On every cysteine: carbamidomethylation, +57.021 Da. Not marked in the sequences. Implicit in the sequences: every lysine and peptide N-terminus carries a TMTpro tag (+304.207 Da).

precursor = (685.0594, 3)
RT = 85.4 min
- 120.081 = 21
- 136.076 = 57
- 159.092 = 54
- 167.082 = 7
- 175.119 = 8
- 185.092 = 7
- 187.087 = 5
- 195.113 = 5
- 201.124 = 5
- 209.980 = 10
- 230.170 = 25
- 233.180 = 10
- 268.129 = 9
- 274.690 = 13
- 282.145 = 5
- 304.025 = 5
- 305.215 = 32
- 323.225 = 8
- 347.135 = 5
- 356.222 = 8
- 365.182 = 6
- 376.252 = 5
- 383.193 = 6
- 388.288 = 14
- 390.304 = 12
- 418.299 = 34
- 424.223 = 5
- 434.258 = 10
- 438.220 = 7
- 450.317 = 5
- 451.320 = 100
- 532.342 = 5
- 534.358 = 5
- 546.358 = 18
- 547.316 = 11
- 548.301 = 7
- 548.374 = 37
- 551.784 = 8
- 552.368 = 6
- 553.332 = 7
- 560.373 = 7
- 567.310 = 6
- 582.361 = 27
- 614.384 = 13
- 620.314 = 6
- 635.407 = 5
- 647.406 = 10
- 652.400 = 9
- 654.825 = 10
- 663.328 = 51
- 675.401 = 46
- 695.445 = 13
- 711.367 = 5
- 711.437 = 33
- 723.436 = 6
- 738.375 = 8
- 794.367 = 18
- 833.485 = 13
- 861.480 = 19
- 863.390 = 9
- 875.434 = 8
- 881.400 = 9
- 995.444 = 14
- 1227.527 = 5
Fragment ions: y1 (451.320), y2 (614.384), y3 (711.437), y3^2 (356.222), y7^2 (547.316), b1 (418.299), b2 (546.358), b3 (675.401), b4 (861.480), a1 (390.304), a3 (647.406), a4 (833.485), int PS-H2O (167.082), int PS (185.092), int PP (195.113), int PPS (282.145), int PPST (383.193), imm Y (136.076), imm W (159.092), tag ion (305.215)
Sequence: IQEWVPPSTPYK
Chance of being right: 0.99
Modifications: only the fixed ones | Elemental formula: C85[13C]14H151N17[15N]4O25 | Calculated monoisotopic mass: 2052.1541 Da | Precursor error: +1.1 ppm | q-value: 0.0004 | Residues whose order the peaks leave open: P6-T9

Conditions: The biological material was derived from Rattus norvegicus. Male Wistar rats were fed the direct thyroid toxicant propylthiouracil or the indirect toxicant phenytoin at two doses for 2 or 4 weeks, or 4 weeks plus 2 weeks recovery, with vehicle-diet controls, to study thyroid toxicity by multi-omics. Liver and thyroid proteomes were measured in TMTpro 16-plex mixes, each combining treatment groups, controls and a pooled reference. The runs here are the two fractions of one liver TMT mix. Conditions of this sample: strain: Wistar (RjHan:WI), male; material: liver; fraction: 1. Proteolytic enzyme: trypsin. Recorded with HCD fragmentation (instrument: Q Exactive HF).